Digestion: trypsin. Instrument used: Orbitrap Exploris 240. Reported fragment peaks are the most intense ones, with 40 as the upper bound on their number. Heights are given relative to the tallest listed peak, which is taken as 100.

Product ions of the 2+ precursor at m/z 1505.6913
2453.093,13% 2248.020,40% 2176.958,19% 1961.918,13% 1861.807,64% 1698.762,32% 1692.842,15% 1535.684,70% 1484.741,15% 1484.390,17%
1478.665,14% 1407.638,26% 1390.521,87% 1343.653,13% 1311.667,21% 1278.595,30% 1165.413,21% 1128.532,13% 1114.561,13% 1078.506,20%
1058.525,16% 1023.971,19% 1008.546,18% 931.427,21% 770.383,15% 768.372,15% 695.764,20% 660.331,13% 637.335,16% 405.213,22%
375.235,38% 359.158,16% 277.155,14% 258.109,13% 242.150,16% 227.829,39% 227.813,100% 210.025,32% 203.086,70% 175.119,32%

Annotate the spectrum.
175.119: y1; 375.235: y3; 637.335: y5; 768.372: y6; 931.427: y7; 1078.506: y8; 1278.595: y10; 1407.638: y11; 1478.665: y12; 1535.684: y13; 1698.762: y14; 1861.807: y15; 2176.958: y18; 2248.020: y19; 277.155: b2; 405.213: b3; 242.150: internal LQ; 258.109: internal GAE

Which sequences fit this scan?
YLQSTGIADTVYYGAEAEFYMFDSIR
Match confidence: 99%

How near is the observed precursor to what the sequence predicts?
Calculated m/z: 1505.6944; error: -2.1 ppm.

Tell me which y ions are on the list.
y1, y3, y5, y6, y7, y8, y10, y11, y12, y13, y14, y15, y18 and y19.

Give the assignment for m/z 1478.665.
The identity of the m/z 1478.665 peak is y12: the last 12 residues (AEAEFYMFDSIR), charge 1+.

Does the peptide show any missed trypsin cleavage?
No missed cleavages.